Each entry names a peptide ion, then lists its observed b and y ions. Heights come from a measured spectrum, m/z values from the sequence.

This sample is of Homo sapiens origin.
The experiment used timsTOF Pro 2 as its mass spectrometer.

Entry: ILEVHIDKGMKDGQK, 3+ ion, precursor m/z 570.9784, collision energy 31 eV
227.175 26 b2
332.193 17 y3
356.218 46 b3
382.192 47 y7^2+
446.239 14 y8^2+
447.220 17 y4
503.753 40 y9^2+
560.295 15 y10^2+
575.315 38 y5
592.345 22 b5
628.824 100 y11^2+
678.359 16 y12^2+
705.429 16 b6
706.355 29 y6
742.880 34 y13^2+
763.377 8 y7
799.422 16 y14^2+
891.472 38 y8
1006.499 33 y9
1119.583 33 y10

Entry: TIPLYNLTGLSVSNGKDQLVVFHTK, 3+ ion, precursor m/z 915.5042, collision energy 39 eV
385.219 29 y3
425.276 91 b4
532.288 81 y4
607.848 74 y10^2+
631.356 77 y5
693.380 14 y12^2+
702.382 14 b6
730.425 49 y6
736.896 59 y13^2+
829.947 57 y15^2+
829.959 36 b16^2+
886.489 83 y16^2+
887.473 32 b17^2+
914.999 70 y17^2+
916.514 75 b8
965.523 81 y18^2+
1022.065 75 y19^2+
1057.578 16 b20^2+
1079.087 14 y20^2+
1160.618 32 y21^2+
1214.689 68 y10
1217.160 54 y22^2+
1265.687 70 y23^2+
1271.711 100 y11
1385.754 68 y12
1473.795 72 b14
1658.911 16 b16

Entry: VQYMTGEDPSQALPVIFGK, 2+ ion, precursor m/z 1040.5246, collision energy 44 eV
351.203 45 y3
391.198 100 b3
464.287 16 y4
522.238 19 b4
660.408 65 y6
773.492 100 y7
844.529 18 y8
924.377 35 b8
972.588 35 y9
1156.672 74 y11
1271.699 77 y12
1400.742 37 y13
1420.641 35 b13
1457.763 34 y14
1517.694 18 b14
1558.811 56 y15

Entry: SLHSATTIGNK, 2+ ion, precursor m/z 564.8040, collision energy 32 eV
261.156 54 y2
318.177 76 y3
338.182 83 b3
425.214 16 b4
431.261 33 y4
496.251 39 b5
532.309 13 y5
597.299 12 b6
633.357 58 y6
698.347 12 b7
704.394 53 y7
791.426 100 y8
868.452 28 b9
928.485 25 y9

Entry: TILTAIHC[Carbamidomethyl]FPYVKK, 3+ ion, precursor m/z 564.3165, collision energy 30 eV
275.208 60 y2
537.340 81 y4
539.779 56 y8^2+
631.839 42 y10^2+
634.392 23 y5
682.363 48 y11^2+
738.905 52 y12^2+
781.461 100 y6
941.491 94 y7
1078.550 23 y8
1262.671 62 y10
1363.719 46 y11

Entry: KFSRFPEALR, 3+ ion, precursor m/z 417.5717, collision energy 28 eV
293.171 76 y5^2+
359.240 67 y3
363.203 90 b3
444.756 56 y7^2+
488.272 100 y8^2+
488.283 34 y4
519.304 60 b4
561.806 66 y9^2+
585.336 40 y5
732.404 26 y6

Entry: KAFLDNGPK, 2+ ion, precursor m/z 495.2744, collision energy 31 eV
244.166 50 y2
301.187 66 y3
415.230 38 y4
460.292 69 b4
530.257 70 y5
575.319 54 b5
643.341 50 y6
746.383 74 b7
790.409 100 y7
843.436 15 b8
861.446 28 y8

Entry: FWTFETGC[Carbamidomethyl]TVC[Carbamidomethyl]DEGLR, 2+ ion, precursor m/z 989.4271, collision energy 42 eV
334.155 100 b2
345.224 23 y3
435.203 51 b3
474.267 38 y4
582.271 32 b4
589.294 38 y5
711.314 21 b5
749.325 81 y6
812.361 22 b6
848.393 13 y7
869.383 40 b7
949.441 33 y8
1109.471 22 y9
1166.493 50 y10
1229.530 42 b10
1267.541 71 y11
1396.583 11 y12
1543.652 11 y13
1644.699 20 y14

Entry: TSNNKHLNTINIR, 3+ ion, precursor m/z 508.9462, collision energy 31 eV
288.203 50 y2
402.246 63 y3
490.785 100 y8^2+
515.330 90 y4
554.833 50 y9^2+
611.854 32 y10^2+
616.378 53 y5
668.876 9 y11^2+
730.421 19 y6
843.505 41 y7
980.564 42 y8

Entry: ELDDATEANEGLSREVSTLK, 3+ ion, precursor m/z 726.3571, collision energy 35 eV
243.134 54 b2
358.161 41 b3
361.245 68 y3
448.277 94 y4
460.264 35 y8^2+
473.188 17 b4
544.225 37 b5
545.317 54 y10^2+
609.838 42 y11^2+
666.859 30 y12^2+
702.378 92 y13^2+
766.899 80 y14^2+
817.423 80 y15^2+
852.942 76 y16^2+
910.455 46 y17^2+
919.521 32 y8
959.437 34 b18^2+
967.969 100 y18^2+
1024.511 34 y19^2+
1218.669 66 y11
1332.712 63 y12
1403.749 35 y13

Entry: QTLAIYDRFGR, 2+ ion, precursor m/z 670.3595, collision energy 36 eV
230.114 37 b2
232.140 42 y2
379.209 44 y3
414.235 100 b4
527.319 28 b5
535.310 34 y4
650.337 31 y5
805.409 32 b7
813.400 65 y6
926.484 46 y7
997.521 49 y8
1108.579 54 b9
1110.605 48 y9
1165.600 82 b10

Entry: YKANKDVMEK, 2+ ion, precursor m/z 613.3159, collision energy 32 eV
292.166 61 b2
363.203 27 b3
407.196 45 y3
506.264 100 y4
621.291 51 y5
720.367 71 b6
819.436 20 b7
863.429 41 y7
934.466 22 y8
1079.519 20 b9

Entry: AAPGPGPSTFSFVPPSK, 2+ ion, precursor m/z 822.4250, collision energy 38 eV
240.134 30 b3
297.156 41 b4
331.198 41 y3
394.208 45 b5
428.250 100 y4
527.319 29 y5
635.315 42 b8
970.463 32 b11
1009.535 38 y9
1096.567 32 y10
1117.531 13 b12
1193.620 41 y11
1216.600 17 b13
1250.642 64 y12
1347.694 13 y13
1404.716 26 y14
1410.705 30 b15